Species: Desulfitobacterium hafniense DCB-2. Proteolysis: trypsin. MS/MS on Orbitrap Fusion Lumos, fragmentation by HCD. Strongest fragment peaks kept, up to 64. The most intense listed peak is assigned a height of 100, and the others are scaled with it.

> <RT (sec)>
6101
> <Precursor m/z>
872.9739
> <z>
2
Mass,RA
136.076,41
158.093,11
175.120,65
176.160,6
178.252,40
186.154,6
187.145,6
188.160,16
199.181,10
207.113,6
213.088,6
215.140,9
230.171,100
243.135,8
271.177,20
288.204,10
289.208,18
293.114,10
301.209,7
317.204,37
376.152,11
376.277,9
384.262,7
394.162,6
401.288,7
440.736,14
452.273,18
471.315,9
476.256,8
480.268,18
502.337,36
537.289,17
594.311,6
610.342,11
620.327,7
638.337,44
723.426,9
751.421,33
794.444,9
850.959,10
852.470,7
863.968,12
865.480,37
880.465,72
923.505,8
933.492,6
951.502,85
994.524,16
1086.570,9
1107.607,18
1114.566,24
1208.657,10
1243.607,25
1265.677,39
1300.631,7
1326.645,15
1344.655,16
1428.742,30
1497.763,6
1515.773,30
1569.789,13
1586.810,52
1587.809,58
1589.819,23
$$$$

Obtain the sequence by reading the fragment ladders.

Precursor: m/z 872.9739; charge: 2+; neutral mass: 1743.933 Da.

y series, C-terminal end first, starting from the mass of water plus a proton (19.018):
y1 175.120: +156.102 = R
y2 288.204: +113.084 = L/I
y3 401.288: +113.084 = L/I
y4 502.337: +101.049 = T
y6 794.444: +292.107 = a mass that would fit E + Y
y7 865.480: +71.036 = A
y8 994.524: +129.044 = E
y9 1107.607: +113.083 = L/I
y10 1208.657: +101.050 = T
y11 1265.677: +57.020 = G
y12 1428.742: +163.065 = Y
From: last y ion; to: whole peptide (MH+); difference: 316.20 = S with the terminal +229.16

b series (read from the N-terminus; start 1.007, a proton):
b1 317.204: +316.197 = S with the terminal +229.16
b2 480.268: +163.064 = Y
b3 537.289: +57.021 = G
b4 638.337: +101.048 = T
b5 751.421: +113.084 = L/I
b6 880.465: +129.044 = E
b7 951.502: +71.037 = A
b8 1114.566: +163.064 = Y
b9 1243.607: +129.041 = E
b10 1344.655: +101.048 = T
MH+ - H2O - last b ion: 382.27 = residues not identified by this step

The peptide assignment is [+229.1629]-SYGTLEAYETLIR, for which the calculated mass is 1743.925 Da. The ladders do not distinguish L from I.

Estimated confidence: 0.99
Labelled peaks:
175.120 y1
288.204 y2
401.288 y3
502.337 y4
794.444 y6
865.480 y7
994.524 y8
1107.607 y9
1208.657 y10
1265.677 y11
1428.742 y12
317.204 b1
480.268 b2
537.289 b3
638.337 b4
751.421 b5
880.465 b6
951.502 b7
1114.566 b8
1243.607 b9
1344.655 b10
158.093 y1-NH3
271.177 y2-NH3
384.262 y3-NH3
620.327 b4-H2O
933.492 b7-H2O
1326.645 b10-H2O
289.208 a1
452.273 a2
610.342 a4
723.426 a5
852.470 a6
923.505 a7
1086.570 a8
863.968 p-H2O²⁺
187.145 internal TL-CO
215.140 internal TL
243.135 internal LE
293.114 internal YE
376.152 internal YET-H2O
394.162 internal YET
136.076 imm Y
230.171 intact tag